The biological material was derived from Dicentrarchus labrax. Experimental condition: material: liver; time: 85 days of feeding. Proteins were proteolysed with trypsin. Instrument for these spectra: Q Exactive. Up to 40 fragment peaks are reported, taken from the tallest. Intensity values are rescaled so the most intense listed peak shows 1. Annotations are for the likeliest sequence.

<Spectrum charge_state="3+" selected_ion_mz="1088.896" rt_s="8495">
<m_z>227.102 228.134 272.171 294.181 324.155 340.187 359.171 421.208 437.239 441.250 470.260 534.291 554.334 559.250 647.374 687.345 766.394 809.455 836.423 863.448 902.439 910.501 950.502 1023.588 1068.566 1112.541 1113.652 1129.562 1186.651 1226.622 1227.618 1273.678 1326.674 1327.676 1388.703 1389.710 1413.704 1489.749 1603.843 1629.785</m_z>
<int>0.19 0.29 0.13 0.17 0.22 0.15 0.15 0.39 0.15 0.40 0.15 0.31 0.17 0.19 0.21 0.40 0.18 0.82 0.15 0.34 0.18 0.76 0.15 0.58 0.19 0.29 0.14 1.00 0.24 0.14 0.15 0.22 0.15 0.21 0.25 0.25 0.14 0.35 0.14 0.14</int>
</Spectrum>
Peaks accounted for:
294.181 → y2
441.250 → y3
554.334 → y4
809.455 → y7
910.501 → y8
1023.588 → y9
1186.651 → y10
1273.678 → y11
1388.703 → y12
1489.749 → y13
1068.566 → y19(2+)
228.134 → b2
1129.562 → b10
1226.622 → b11
1112.541 → b10-17
227.102 → EP internal
324.155 → EPP internal
340.187 → PEL internal
359.171 → PFN internal
421.208 → EPPP internal
437.239 → PPEL internal
534.291 → PPPEL internal
559.250 → PFNAE internal
647.374 → PPPELL internal
1227.618 → b11 13C
1389.710 → y12 13C
Sequences that fit:
- INSQKPFNAEPPPELLTDSYITPSAIFFK (90%)
Protein match: Sulfite oxidase (suox, A0A8C4EDH6)